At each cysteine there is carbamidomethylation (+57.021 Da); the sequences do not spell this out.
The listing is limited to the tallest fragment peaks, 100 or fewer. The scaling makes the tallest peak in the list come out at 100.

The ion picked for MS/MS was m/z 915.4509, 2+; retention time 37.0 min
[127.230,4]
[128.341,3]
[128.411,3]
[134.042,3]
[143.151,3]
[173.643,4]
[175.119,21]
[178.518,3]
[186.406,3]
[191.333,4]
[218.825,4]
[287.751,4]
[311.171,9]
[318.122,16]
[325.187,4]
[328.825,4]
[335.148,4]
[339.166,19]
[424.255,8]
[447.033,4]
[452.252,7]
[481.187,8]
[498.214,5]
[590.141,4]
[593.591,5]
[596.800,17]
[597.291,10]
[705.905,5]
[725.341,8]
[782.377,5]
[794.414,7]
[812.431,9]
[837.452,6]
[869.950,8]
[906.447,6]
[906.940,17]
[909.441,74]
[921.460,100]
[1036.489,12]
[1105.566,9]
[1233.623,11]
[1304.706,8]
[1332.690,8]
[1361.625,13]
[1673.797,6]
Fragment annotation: 175.119 = y1 +R, 335.148 = y2 +C, 498.214 = y3 +Y, 725.341 = y5 +QV, 921.460 = y7 +PV, 1036.489 = y8 +D, 596.800 = y9(2+) +R, 339.166 = b3 +[-17.0265]-QNL, 452.252 = b4 +I, 794.414 = b7 +GER, 909.441 = b8 +D, 1105.566 = b10 +PV, 1233.623 = b11 +Q, 1332.690 = b12 +V, 318.122 = y2-17, 481.187 = y3-17, 1361.625 = y11-17, 311.171 = a3, 424.255 = a4, 906.447 = parent-18(2+), 906.940 = parent-17(2+), 325.187 = internal-PVQ
Rank 1: [-17.0265]-QNLIGERDPVQVYCR
Match probability: 99%
Mods: cyclisation to pyroglutamate on the N-terminus; Chemical formula: C78H124N24O25S; Theoretical neutral mass: 1828.8890 Da; Mass error: -1.0 ppm; Share of listed intensity explained: 77%; Cleavages seen: 10 of 14; Neutral mass: 1828.887 Da; Order not shown by the fragments: Q1-L3, G5-E6, P9-V10

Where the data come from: Digestion enzyme: trypsin. Measurements were performed with Orbitrap Fusion as the instrument.